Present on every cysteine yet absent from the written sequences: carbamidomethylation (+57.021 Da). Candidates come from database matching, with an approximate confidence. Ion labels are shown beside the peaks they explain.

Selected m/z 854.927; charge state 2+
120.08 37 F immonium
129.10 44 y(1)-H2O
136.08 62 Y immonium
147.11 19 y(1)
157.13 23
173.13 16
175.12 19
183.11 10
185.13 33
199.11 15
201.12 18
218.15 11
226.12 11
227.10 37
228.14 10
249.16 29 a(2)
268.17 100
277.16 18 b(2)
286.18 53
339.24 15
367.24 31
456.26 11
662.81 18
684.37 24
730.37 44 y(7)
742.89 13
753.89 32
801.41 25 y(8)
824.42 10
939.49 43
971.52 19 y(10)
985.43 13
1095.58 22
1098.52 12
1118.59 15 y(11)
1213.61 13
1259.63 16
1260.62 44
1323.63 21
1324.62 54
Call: YLANEFGLAPDSNLGK [good, 90%]
Modified residues: none
Calculated mass: 1707.8468 Da
Explained intensity: 29%
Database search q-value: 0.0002
Observed mass: 1707.839 Da
Residues the ladder does not order: Y1-L2, A3-E5, G7-L8, P10-G15

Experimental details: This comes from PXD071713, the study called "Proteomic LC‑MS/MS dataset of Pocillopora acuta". In terms of species, the sample is from Pocillopora acuta. Conditions of this sample: material: whole larvae (pool of 10); time: stage 4 settler. The protease used was trypsin. Which instrument and fragmentation? Q Exactive HF and HCD.